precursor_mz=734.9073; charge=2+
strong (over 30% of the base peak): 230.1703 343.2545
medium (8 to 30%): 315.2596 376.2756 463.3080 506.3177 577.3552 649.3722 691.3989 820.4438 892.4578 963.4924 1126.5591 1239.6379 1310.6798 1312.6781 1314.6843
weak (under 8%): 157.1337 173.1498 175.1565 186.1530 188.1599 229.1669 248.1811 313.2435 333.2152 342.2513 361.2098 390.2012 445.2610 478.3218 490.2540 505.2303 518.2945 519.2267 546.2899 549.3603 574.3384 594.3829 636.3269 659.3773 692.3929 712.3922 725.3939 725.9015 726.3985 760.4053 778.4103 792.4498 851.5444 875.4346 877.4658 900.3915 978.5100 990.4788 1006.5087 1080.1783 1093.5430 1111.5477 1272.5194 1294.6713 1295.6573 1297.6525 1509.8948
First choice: (+229.16)-LYANEGESK(+229.16) (almost certain, 99%)
Mods: a TMT 6/10/11-plex tag on the N-terminus and a TMT 6/10/11-plex tag on K9
Monoisotopic mass: 1467.7975 Da
Explained intensity: 70%
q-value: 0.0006
Species: Homo sapiens
Precursor neutral mass: 1467.800 Da
Termini: one end was not made by the enzyme
Fragment assignments: [(376.28, "y1"), (463.31, "y2"), (649.37, "y4"), (778.41, "y5"), (892.46, "y6"), (963.49, "y7"), (1126.56, "y8"), (343.25, "b1"), (506.32, "b2"), (577.36, "b3"), (691.40, "b4"), (820.44, "b5"), (877.47, "b6"), (1006.51, "b7"), (1093.54, "b8"), (574.34, "y3-H2O"), (760.41, "y5-H2O"), (875.43, "y6-NH3"), (315.26, "a1"), (478.32, "a2"), (549.36, "a3"), (792.45, "a5"), (978.51, "a7"), (725.90, "parent-H2O²⁺"), (726.40, "parent-NH3²⁺"), (230.17, "cleaved tag")]

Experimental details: The biological source of the sample is Homo sapiens. Sample details: material: lung tissue; clinical group: never-smoker lung adenocarcinoma without EGFR or ALK alteration; extract: tryptic peptides, high-pH reversed-phase fraction, global proteome; fraction: 10. Peptides were produced with trypsin as the protease. Fragmentation by HCD; spectra measured on Q Exactive.